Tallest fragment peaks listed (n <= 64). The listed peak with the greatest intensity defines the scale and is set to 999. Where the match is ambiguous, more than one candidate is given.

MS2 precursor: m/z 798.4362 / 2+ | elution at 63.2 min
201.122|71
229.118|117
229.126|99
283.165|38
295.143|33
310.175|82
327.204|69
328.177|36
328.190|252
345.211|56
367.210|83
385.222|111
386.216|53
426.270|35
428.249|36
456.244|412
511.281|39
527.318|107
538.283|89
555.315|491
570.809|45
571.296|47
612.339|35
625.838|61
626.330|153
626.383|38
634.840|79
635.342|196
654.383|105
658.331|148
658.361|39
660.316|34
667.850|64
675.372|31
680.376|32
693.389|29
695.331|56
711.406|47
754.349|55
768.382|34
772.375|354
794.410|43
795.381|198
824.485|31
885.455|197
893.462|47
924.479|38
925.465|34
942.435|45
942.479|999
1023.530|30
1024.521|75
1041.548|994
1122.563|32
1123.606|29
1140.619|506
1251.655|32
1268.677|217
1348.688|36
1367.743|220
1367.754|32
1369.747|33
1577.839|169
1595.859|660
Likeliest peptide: DIVQVVGLNSWHTK - secure, 99%
Modified residues: none | Elemental formula: C72H114N20O21 | Precursor error: +7.0 ppm | Intensity explained: 82% | Bond coverage: 11 of 13 | Observed mass: 1594.858 Da
Peak labels:
201.12	a2+
229.12	b2+
310.18	b3-H2O+
327.20	int(VQV)
328.19	b3+
367.21	y3-H2O+
385.22	y3+
426.27	int(VQVV)
428.25	a4+
456.24	b4+
527.32	a5+
538.28	b5-NH3+
555.32	b5+
570.81	y10++
571.30	y4+
625.84	y11-H2O++
626.33	y11-NH3++
626.38	a6+
634.84	y11++
654.38	b6+
658.33	y5+
675.37	y12-H2O++
693.39	b7-H2O+
711.41	b7+
772.38	y6+
824.49	b8+
885.46	y7+
924.48	y8-H2O+
925.47	y8-NH3+
942.48	y8+
1023.53	y9-H2O+
1024.52	y9-NH3+
1041.55	y9+
1140.62	y10+
1251.66	y11-NH3+
1268.68	y11+
1348.69	b12+
1367.74	y12+
1595.86	precursor+

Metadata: The sample under study is from Adineta vaga. The enzyme used for digestion was trypsin. Which instrument? timsTOF Pro.